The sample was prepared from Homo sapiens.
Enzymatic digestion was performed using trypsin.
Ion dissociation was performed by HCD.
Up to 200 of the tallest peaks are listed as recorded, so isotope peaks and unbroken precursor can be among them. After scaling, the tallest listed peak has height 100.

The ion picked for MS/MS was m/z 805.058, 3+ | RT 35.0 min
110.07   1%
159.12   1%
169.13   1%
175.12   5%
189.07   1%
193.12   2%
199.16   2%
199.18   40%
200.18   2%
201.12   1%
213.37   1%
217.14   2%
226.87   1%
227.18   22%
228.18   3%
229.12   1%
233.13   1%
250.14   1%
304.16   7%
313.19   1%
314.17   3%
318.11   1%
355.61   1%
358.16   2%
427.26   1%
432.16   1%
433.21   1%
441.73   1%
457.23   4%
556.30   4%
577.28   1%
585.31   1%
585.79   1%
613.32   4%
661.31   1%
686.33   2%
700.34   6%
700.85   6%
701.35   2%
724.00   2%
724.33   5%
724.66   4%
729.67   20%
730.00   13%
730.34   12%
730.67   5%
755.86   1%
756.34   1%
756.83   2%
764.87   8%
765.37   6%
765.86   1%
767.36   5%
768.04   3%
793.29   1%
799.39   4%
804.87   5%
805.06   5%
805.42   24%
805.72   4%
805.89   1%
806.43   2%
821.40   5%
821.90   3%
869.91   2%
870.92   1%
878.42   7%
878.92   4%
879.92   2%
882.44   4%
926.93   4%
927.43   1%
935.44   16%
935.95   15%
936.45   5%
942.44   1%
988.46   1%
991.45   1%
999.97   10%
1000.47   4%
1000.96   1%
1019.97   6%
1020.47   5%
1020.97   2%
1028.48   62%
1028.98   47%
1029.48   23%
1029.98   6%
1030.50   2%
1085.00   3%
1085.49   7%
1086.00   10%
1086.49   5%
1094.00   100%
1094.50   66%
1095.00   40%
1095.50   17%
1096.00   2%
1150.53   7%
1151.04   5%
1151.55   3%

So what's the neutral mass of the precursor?
M = (m/z − 1.00728) × 3 = 2412.152 Da.

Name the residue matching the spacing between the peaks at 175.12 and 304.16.
Observed difference: 129.04. Matching residue: glutamate (E). Residue mass: 129.04.

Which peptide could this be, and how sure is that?
LLMGENNLETERMPSHKEER - confident, 99%

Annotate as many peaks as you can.
110.07  imm H
175.12  y1
189.07  MG internal
199.18  a2
200.18  a2 iso1
227.18  b2
228.18  b2 iso1
304.16  y2
318.11  MGE internal
432.16  MGEN internal
433.21  y3
441.73  y7^2
700.34  y11^2
700.85  b12^2
701.35  b12^2 iso1
729.67  y18^3
730.00  y18^3 iso1
730.34  y18^3 iso2
730.67  y18^3 iso3
755.86  y12-H2O^2
756.34  y12-NH3^2
764.87  y12^2
765.37  y12^2 iso1
765.86  y12^2 iso2
767.36  y19^3
799.39  precursor-NH3^3
805.06  precursor^3
821.40  y13^2
821.90  y13^2 iso1
869.91  y14-NH3^2
878.42  y14^2
878.92  y14^2 iso1
882.44  y7
926.93  b16^2
927.43  b16^2 iso1
935.44  y15^2
935.95  y15^2 iso1
936.45  y15^2 iso2
991.45  y16-NH3^2
999.97  y16^2
1000.47  y16^2 iso1
1000.96  y16^2 iso2
1019.97  y17-NH3^2
1020.47  y17-NH3^2 iso1
1020.97  y17-NH3^2 iso2
1028.48  y17^2
1028.98  y17^2 iso1
1029.48  y17^2 iso2
1029.98  y17^2 iso3
1085.00  y18-H2O^2
1085.49  y18-NH3^2
1086.00  y18-NH3^2 iso1
1094.00  y18^2
1094.50  y18^2 iso1
1095.00  y18^2 iso2
1095.50  y18^2 iso3
1150.53  y19^2
1151.04  y19^2 iso1
1151.55  y19^2 iso2